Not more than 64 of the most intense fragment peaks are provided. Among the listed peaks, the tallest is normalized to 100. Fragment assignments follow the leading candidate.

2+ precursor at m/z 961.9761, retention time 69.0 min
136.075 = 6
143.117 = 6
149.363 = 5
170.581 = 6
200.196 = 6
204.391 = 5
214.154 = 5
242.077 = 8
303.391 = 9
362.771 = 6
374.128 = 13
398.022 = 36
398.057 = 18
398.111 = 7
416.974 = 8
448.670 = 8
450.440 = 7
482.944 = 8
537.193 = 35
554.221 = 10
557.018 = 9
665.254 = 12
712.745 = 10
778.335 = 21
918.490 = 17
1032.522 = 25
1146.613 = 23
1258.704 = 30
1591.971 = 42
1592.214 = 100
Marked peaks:
918.490: y8
1032.522: y9 +N
1258.704: y11 +LL
374.128: b3 +[+57.0215]-DSN
537.193: b4 +Y
665.254: b5 +Q
778.335: b6 +L
242.077: b2-H2O
136.075: Imm-Y
Suggested sequence: [+57.0215]-DSNYQLLNSVQQSLEK [40%]
Neutral mass: 1921.938 Da

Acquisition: Sample: Schistosoma mansoni. Sample details: material: esophageal fragment of adult worm; time: adult, 45 days after mouse infection. Proteins were proteolysed with trypsin. Instrument for these spectra: Q Exactive HF.